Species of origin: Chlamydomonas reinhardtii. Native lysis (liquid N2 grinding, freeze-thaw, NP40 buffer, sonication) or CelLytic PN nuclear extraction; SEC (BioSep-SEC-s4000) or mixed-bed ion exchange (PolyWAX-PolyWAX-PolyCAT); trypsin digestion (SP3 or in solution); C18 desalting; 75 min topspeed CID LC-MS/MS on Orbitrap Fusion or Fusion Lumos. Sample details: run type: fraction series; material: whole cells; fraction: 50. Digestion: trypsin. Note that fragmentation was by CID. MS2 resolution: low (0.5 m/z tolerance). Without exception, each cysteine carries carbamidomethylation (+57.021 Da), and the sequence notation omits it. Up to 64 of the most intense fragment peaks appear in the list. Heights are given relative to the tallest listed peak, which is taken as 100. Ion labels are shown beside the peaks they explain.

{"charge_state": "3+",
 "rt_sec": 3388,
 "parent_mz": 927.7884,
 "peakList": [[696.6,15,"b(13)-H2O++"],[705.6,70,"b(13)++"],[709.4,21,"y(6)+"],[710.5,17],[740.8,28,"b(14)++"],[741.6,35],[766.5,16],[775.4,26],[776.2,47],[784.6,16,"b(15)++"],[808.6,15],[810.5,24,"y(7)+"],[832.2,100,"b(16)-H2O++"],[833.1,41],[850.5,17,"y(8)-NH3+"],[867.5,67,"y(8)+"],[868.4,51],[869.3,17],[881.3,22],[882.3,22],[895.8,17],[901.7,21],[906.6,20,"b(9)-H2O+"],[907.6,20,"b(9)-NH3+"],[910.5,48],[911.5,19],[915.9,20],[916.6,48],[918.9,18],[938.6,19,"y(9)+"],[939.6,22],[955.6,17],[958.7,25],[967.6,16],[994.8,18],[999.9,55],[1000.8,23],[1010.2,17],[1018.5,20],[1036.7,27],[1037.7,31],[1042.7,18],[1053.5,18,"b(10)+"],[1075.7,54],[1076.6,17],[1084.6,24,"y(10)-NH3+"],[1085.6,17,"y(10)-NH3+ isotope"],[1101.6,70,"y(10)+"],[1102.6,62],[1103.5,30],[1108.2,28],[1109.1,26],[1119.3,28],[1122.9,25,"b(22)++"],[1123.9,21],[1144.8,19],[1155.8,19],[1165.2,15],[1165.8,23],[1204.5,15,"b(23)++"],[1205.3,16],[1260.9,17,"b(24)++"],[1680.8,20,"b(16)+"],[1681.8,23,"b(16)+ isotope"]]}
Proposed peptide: QPQSSPLSVEEQVASLYAGTNGYLDK
Match probability: 0.60